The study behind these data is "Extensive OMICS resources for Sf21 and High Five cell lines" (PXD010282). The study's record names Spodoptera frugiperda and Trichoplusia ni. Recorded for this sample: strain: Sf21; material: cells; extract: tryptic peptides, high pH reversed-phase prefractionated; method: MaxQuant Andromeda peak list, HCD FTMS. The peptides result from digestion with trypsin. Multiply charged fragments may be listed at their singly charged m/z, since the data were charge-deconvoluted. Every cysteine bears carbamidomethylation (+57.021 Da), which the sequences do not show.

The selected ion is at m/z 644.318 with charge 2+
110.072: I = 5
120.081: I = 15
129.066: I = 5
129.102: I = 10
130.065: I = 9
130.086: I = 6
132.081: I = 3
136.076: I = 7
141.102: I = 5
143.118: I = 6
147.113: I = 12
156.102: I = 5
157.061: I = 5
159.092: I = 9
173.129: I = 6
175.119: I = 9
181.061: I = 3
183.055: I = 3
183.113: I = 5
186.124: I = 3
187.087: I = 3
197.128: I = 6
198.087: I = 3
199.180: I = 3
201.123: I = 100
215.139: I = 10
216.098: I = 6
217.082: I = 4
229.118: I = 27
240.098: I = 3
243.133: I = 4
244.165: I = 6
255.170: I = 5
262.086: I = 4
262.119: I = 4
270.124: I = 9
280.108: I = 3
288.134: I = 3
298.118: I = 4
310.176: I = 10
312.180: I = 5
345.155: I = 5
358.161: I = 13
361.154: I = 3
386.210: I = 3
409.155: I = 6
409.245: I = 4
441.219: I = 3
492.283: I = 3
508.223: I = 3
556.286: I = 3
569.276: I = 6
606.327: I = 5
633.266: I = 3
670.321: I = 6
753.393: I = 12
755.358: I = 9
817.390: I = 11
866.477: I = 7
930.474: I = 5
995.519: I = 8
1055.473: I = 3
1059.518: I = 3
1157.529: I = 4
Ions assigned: 120.081 imm F, 129.102 y1-H2O, 130.086 y1-NH3, 136.076 imm Y, 147.113 y1, 201.123 a2, 215.139 int(IE-CO), 229.118 b2, 243.133 int(IE), 262.086 int(NM[Oxidation]), 262.119 int(FN), 310.176 y2, 358.161 b3, 361.154 int(NM[Oxidation]V), 409.155 int(FNM[Oxidation]), 409.245 y3, 492.283 y4-CH4SO, 508.223 int(FNM[Oxidation]V), 606.327 y5-CH4SO, 670.321 y5, 753.393 y6-CH4SO, 817.390 y6, 866.477 y7-CH4SO, 930.474 y7, 995.519 y8-CH4SO, 1059.518 y8
Candidate: DIEIFNM[Oxidation]VYK (99%)
Modified residues: oxidation on M7 | Calculated monoisotopic mass: 1286.6217 Da | From protein: Uncharacterized protein LOC118279006 (LOC118279006, A0A9R0F3W3) | Protein positions: 1378-1387 | Cleavage: one end was not made by the enzyme | Order not fixed by the main ion series: D1-I2, N6-M7